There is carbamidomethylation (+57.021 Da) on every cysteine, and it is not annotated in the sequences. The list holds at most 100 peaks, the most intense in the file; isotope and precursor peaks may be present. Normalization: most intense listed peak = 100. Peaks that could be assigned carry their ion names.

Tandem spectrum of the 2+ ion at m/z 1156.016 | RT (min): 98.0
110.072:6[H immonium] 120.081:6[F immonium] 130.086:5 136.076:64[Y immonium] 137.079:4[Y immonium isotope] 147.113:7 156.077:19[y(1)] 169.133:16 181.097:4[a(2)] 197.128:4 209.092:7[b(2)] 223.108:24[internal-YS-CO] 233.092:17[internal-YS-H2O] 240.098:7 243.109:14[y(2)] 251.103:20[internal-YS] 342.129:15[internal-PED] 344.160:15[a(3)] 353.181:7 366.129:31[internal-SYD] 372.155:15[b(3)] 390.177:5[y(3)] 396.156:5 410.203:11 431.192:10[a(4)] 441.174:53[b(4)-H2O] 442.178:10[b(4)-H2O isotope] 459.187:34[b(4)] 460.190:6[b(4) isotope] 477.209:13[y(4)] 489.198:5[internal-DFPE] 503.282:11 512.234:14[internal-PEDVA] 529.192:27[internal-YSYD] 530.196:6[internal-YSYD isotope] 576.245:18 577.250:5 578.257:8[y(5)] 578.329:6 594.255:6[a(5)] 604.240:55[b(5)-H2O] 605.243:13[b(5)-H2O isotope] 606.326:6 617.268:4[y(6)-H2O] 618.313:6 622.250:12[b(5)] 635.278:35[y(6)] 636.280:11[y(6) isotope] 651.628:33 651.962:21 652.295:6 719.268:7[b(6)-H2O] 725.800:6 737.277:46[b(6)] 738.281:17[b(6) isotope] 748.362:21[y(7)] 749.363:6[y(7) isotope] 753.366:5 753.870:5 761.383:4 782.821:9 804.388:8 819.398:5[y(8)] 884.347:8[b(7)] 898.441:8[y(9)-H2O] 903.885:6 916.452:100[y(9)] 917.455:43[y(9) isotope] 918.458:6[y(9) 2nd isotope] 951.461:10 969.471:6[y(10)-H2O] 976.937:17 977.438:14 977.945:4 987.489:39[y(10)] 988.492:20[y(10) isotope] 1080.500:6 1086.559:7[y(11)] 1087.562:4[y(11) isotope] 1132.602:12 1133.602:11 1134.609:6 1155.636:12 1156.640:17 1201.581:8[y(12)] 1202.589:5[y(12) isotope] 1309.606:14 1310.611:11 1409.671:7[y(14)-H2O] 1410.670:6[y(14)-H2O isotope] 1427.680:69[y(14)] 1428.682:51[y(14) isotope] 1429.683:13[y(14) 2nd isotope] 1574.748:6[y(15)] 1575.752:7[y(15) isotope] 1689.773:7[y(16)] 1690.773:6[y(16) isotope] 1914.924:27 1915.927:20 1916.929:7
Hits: {"(pyro)-QPYSYDFPEDVAPALGTSFSH": "99%"}
PTMs: cyclisation to pyroglutamate on the N-terminus; Elemental formula: C107H143N23O35; Monoisotopic mass: 2310.0117 Da; Cleavages seen: 18 of 20; Protein match: Complement C2 (C2, P06681); Protein's organism: Homo sapiens; Precursor neutral mass: 2310.017 Da; Order not fixed by the main ion series: Q1-P2, P8-E9

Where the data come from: Sampled organism(s): Homo sapiens. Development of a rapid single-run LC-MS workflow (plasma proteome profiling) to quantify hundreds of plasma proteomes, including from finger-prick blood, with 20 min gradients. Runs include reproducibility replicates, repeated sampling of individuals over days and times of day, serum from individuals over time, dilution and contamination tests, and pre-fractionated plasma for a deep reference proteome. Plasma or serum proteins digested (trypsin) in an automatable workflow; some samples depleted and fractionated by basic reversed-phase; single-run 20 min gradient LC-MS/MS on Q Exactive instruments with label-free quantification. Recorded for this sample: extract: depleted plasma, basic reversed-phase peptide fraction; fraction: 1. Fragment ions were generated by HCD.